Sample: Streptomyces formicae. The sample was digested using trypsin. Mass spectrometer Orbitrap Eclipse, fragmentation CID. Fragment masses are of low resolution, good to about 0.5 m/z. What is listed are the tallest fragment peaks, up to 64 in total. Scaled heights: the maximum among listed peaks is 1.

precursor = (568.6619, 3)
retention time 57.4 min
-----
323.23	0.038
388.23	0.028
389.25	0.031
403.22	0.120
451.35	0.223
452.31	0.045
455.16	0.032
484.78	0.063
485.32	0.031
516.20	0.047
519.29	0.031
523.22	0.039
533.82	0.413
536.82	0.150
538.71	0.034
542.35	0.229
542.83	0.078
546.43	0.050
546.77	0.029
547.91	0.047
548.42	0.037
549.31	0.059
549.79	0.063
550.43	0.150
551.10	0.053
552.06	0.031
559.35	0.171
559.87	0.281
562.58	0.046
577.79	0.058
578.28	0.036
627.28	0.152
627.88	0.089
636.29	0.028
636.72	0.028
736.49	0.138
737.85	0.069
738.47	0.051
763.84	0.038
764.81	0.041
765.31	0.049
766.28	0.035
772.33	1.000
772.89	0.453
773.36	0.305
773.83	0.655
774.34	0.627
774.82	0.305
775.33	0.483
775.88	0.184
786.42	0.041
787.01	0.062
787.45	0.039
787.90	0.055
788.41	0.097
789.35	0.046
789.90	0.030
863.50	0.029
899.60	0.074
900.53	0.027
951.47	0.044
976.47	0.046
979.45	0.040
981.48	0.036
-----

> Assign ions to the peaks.
451.35 is y1 +K[TMTpro], 550.43 is y2 +V, 736.49 is y3 +W, 899.60 is y4 +Y, 548.42 is b2 +[TMTpro]-SR, 403.22 is b4++ +QE, 627.28 is b7++ +YWV, 788.41 is b4-NH3, 452.31 is y1 13C, 789.35 is b4-NH3 13C, 900.53 is y4 13C

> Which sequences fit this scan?
[TMTpro]-SRQEYWVK[TMTpro]
Confidence: very strong

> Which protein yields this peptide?
Phosphoribosyl-AMP cyclohydrolase (hisI, A0A291Q669), residues 65 to 72.